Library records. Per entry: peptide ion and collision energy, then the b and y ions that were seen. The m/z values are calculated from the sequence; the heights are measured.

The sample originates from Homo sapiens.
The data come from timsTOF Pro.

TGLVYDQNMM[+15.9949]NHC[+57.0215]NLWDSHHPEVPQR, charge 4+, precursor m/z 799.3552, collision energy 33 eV
- 601.289 / 274 y10++
- 649.319 / 411 b6
- 694.329 / 578 y11++
- 725.394 / 715 y6
- 997.421 / 803 b16++
- 1166.980 / 999 b19++

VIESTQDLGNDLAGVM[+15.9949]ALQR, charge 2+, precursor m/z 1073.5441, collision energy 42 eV
- 303.178 / 852 y2
- 416.262 / 460 y3
- 429.234 / 285 b4
- 487.299 / 253 y4
- 530.282 / 304 b5
- 634.334 / 391 y5
- 658.341 / 589 b6
- 733.403 / 309 y6
- 773.368 / 345 b7
- 790.424 / 267 y7
- 861.461 / 497 y8
- 886.452 / 571 b8
- 943.473 / 428 b9
- 974.545 / 226 y9
- 1057.516 / 999 b10
- 1089.572 / 216 y10
- 1172.543 / 41 b11
- 1203.615 / 345 y11
- 1260.636 / 46 y12
- 1285.627 / 134 b12
- 1356.664 / 175 b13

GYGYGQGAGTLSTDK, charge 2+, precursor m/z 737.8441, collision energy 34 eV
- 221.092 / 794 b2
- 262.140 / 472 y2
- 278.114 / 999 b3
- 363.187 / 750 y3
- 441.177 / 941 b4
- 450.219 / 472 y4
- 498.198 / 436 b5
- 563.304 / 627 y5
- 626.257 / 483 b6
- 664.351 / 530 y6
- 683.278 / 36 b7
- 721.373 / 898 y7
- 754.315 / 562 b8
- 792.410 / 602 y8
- 811.337 / 526 b9
- 849.431 / 808 y9
- 912.385 / 151 b10
- 977.490 / 530 y10
- 1025.469 / 411 b11
- 1034.511 / 220 y11
- 1112.501 / 79 b12
- 1197.575 / 144 y12
- 1254.596 / 289 y13

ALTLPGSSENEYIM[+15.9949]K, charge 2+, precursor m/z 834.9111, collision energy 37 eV
- 286.176 / 999 b3
- 294.148 / 191 y2
- 399.260 / 416 b4
- 407.232 / 508 y3
- 496.313 / 414 b5
- 553.334 / 203 b6
- 570.296 / 91 y4
- 640.366 / 61 b7
- 699.338 / 114 y5
- 727.398 / 203 b8
- 813.381 / 39 y6
- 942.424 / 116 y7
- 1029.456 / 124 y8
- 1099.527 / 61 b11
- 1116.488 / 294 y9
- 1173.509 / 199 y10
- 1262.590 / 89 b12
- 1270.562 / 538 y11
- 1383.646 / 134 y12

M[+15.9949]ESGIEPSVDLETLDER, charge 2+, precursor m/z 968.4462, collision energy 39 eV
- 277.085 / 744 b2
- 419.188 / 603 y3
- 421.139 / 999 b4
- 534.223 / 811 b5
- 633.320 / 886 y5
- 663.265 / 556 b6
- 762.363 / 603 y6
- 990.474 / 716 y8

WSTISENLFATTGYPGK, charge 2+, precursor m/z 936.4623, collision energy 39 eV
- 301.187 / 981 y3
- 375.166 / 263 b3
- 464.250 / 461 y4
- 488.250 / 456 b4
- 521.272 / 999 y5
- 575.282 / 368 b5
- 622.320 / 579 y6
- 704.325 / 876 b6
- 723.367 / 642 y7
- 794.404 / 619 y8
- 818.368 / 777 b7
- 931.452 / 415 b8
- 941.473 / 391 y9
- 1054.557 / 140 y10
- 1078.520 / 123 b9
- 1297.642 / 117 y12
- 1384.674 / 304 y13
- 1497.758 / 129 y14